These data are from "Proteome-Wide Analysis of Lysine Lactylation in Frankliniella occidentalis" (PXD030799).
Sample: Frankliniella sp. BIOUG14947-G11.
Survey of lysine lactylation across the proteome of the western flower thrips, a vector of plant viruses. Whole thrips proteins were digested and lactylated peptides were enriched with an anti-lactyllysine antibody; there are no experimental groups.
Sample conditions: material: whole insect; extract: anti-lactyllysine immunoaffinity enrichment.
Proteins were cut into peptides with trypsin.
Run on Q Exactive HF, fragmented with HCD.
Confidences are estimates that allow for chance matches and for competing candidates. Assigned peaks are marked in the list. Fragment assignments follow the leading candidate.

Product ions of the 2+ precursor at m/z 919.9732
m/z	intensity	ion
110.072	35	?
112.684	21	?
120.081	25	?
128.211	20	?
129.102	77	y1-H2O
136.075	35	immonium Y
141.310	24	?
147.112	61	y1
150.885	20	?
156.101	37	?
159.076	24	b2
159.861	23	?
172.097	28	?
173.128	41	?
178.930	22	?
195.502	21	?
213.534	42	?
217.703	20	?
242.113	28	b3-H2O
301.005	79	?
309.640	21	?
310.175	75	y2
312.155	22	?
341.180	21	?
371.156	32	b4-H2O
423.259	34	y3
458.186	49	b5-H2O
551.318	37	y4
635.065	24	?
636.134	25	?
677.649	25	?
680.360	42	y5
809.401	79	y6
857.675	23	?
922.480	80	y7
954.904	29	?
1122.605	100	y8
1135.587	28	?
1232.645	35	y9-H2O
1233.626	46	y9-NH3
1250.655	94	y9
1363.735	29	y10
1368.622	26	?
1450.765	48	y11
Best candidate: TGTESLQK(+72.02)LEEQLYK
Certainty: 45%
Other contenders: TGTESIQK(+72.02)LEEQLYK [45%]
Mass alone cannot separate the I and L versions.
Neutral mass: 1837.932 Da